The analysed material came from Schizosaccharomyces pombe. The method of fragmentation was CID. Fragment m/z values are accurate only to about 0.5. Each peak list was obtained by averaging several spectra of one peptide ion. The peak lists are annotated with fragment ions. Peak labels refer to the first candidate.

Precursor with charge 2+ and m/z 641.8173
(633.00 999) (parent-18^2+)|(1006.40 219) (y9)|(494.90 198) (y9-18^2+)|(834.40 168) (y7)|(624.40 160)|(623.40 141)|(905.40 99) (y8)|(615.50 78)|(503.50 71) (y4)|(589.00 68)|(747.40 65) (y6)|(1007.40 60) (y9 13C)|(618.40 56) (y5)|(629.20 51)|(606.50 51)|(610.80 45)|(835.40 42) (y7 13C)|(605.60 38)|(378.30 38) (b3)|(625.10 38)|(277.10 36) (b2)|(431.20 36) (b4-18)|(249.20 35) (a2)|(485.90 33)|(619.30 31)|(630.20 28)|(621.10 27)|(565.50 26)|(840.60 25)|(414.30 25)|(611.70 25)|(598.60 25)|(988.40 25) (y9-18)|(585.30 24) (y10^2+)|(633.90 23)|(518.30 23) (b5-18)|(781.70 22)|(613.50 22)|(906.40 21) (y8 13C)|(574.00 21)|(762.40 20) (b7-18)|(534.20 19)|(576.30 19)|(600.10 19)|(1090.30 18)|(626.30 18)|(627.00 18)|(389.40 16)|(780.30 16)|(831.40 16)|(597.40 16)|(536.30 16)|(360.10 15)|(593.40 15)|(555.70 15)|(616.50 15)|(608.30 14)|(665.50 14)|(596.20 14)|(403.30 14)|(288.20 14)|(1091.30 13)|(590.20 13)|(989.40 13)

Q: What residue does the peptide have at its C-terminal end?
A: Arginine, R.

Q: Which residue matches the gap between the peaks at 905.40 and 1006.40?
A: The step is 101.00; threonine (T) has residue mass 101.05 and matches it.

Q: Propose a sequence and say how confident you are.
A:
  LYTASEDNTIR - confident, 99%

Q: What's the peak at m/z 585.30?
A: Ion: y10^2+. m/z: 585.30. Corresponds to the last 10 residues (YTASEDNTIR), charge 2+.

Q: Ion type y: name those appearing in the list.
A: y4, y5, y6, y7, y8, y9 and y10.

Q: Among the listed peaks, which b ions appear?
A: b2 and b3.